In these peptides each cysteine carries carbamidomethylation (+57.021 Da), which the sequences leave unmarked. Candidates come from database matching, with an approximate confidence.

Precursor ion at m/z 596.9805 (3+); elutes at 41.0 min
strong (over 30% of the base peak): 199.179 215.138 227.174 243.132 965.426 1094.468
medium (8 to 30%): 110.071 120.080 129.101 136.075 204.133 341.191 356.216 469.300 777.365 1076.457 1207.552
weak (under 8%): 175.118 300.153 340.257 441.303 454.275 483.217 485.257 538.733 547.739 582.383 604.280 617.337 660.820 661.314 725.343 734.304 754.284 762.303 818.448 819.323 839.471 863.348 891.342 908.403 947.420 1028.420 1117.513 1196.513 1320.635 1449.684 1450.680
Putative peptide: IILEIIEGMCYLHGK (0.99)
Modifications: only the fixed ones
Chemical formula: C81H133N19O22S2
Theoretical neutral mass: 1787.9314 Da
Precursor mass error: -6.5 ppm
Share of listed intensity explained: 91%
Cleavages seen: 12 of 14
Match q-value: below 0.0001
Measured neutral mass: 1787.920 Da
Order not shown by the fragments: G14-K15
Labelled peaks: a2 199.179, LE internal 243.132, b2 227.174, LE-CO internal 215.138, y9 1094.468, y8 965.426, ILE internal 356.216, y3 341.191, y1-H2O 129.101, y10 1207.552, imm H 110.071, y2 204.133, y6 777.365, imm Y 136.075, b4 469.300, y9-H2O 1076.457, y4 454.275, y5 617.337, y11 1320.635, y7 908.403, y10^2 604.280, y9-H2O^2 538.733, IEG internal 300.153, b3 340.257, a4 441.303, EIIE internal 485.257, y9^2 547.739, b5 582.383, y8^2 483.217, y11^2 660.820, y12 13C 1450.680, y12^2 725.343, y12 1449.684

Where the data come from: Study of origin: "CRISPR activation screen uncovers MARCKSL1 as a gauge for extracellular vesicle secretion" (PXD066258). Material from Homo sapiens was analysed. The protease used was trypsin. Fragmentation was done with HCD.